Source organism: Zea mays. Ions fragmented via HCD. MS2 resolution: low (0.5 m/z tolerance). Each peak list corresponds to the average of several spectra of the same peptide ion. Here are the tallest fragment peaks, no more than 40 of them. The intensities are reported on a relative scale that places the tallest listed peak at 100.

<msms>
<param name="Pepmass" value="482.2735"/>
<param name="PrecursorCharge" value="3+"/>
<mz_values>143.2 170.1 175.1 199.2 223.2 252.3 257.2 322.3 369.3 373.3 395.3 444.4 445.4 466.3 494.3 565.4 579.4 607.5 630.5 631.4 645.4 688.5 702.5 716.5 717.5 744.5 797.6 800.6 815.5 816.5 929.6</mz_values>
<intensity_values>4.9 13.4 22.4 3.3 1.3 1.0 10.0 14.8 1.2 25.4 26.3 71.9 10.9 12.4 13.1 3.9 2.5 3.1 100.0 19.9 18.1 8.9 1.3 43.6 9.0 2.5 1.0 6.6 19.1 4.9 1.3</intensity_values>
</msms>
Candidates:
  IHAPPEAVWAVVR	firm
Chemical formula: C68H105N19O16
Theoretical neutral mass: 1443.7987 Da
Matched intensity: 81%
Cleavages seen: 8 of 12
Residues the ladder does not order: I1-A3
Identified fragments: 630.5 y5+; 444.4 y4+; 716.5 b7+; 373.3 y3+; 175.1 y1+; 631.4 y5+ isotope; 815.5 b8+; 645.4 b6+; 322.3 b3+; 445.4 y4+ isotope; 257.2 y2-NH3+; 717.5 b7+ isotope; 688.5 a7+; 800.6 y7+; 816.5 b8+ isotope; 929.6 y8+; 223.2 a2+